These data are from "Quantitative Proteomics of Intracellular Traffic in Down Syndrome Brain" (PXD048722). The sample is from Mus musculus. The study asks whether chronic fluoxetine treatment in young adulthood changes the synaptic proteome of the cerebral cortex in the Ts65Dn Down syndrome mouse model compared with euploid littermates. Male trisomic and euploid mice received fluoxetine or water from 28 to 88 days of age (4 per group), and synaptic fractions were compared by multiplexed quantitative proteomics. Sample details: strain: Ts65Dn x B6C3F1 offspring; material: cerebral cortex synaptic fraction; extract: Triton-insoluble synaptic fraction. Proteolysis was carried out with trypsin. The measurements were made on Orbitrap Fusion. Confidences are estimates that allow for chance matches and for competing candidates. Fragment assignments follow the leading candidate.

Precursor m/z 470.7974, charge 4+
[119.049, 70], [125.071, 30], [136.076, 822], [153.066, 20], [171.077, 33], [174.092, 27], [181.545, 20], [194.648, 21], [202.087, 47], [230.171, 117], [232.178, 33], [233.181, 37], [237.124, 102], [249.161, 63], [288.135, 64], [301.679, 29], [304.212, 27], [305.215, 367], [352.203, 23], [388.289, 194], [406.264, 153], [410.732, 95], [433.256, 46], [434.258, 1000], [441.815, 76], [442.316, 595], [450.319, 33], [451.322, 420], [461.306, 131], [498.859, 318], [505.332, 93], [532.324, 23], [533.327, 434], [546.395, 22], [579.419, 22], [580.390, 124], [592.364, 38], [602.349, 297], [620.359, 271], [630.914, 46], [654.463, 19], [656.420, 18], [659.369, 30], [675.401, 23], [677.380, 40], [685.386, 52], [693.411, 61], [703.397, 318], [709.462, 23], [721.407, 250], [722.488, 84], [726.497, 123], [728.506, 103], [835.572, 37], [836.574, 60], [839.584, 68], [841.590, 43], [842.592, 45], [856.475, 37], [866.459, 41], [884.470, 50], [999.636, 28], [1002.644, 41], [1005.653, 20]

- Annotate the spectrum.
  {"immonium Y": 136.076, "intact tag": 305.215, "a1": 406.264, "b1": 434.258, "y2(2+)": 442.316, "y1": 451.322, "y3(2+)": 498.859, "a2": 505.332, "b2": 533.327, "IK[TMTpro] internal": 546.395, "y4(2+)": 580.390, "a3": 592.364, "b3-H2O": 602.349, "b3": 620.359, "y5(2+)": 630.914, "a4": 693.411, "b4-H2O": 703.397, "YIK[TMTpro] internal": 709.462, "b4": 721.407, "a5": 856.475, "b5-H2O": 866.459, "b5": 884.470}

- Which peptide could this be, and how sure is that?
  [TMTpro]-EVSTYIK[TMTpro]K[TMTpro], 99%

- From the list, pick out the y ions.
  y1, y2, y3, y4 and y5.

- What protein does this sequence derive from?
  Elongation factor 1-alpha 1 (Eef1a1, P10126), residues 173 to 180.